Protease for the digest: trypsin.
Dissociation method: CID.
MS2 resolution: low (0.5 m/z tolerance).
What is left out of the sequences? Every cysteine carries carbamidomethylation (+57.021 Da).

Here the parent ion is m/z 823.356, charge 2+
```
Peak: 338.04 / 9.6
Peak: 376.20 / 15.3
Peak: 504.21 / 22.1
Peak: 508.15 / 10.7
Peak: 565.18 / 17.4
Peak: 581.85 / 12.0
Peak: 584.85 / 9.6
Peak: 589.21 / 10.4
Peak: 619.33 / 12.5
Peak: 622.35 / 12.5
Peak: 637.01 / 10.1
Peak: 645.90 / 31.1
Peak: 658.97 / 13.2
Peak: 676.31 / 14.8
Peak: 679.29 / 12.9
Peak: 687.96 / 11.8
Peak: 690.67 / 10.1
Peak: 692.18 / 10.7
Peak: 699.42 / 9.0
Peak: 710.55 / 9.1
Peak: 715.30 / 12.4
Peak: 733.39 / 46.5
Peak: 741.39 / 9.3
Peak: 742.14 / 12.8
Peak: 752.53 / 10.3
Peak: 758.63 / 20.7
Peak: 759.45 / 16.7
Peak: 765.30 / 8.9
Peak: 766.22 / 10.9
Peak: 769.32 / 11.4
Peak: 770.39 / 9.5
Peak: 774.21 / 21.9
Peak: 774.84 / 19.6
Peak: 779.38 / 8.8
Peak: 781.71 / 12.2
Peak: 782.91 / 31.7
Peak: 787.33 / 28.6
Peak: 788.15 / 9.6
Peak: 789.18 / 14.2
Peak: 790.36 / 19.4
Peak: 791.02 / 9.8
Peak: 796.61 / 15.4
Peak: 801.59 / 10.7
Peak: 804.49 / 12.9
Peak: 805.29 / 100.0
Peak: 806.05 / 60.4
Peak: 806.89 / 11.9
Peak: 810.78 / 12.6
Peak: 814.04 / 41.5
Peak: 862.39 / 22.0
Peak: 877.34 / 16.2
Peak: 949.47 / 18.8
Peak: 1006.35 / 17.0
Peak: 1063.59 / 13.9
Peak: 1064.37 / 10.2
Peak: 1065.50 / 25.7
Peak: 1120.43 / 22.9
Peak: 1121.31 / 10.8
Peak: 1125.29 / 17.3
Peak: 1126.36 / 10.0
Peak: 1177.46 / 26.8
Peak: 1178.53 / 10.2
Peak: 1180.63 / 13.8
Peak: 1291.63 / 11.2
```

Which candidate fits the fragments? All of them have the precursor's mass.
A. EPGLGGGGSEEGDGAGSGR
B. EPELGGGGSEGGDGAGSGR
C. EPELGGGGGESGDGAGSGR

B = EPELGGGGSEGGDGAGSGR. Count of matched b and y ions: 7 for A, 15 for B and 13 for C.

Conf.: secure
Annotated peaks: 376.20 y4+ | 504.21 y6+ | 619.33 y7+ | 676.31 y8+ | 733.39 y9+ | 862.39 y10+ | 949.47 y11+ | 1006.35 y12+ | 1063.59 y13+ | 1120.43 y14+ | 1177.46 y15+ | 589.21 y15++ | 645.90 y16++ | 710.55 y17++ | 715.30 y9-H2O+ | 508.15 b5-H2O+ | 565.18 b6-H2O+ | 622.35 b7-H2O+ | 679.29 b8-H2O+ | 814.04 prec-H2O++ | 1121.31 y14+ 13C | 1178.53 y15+ 13C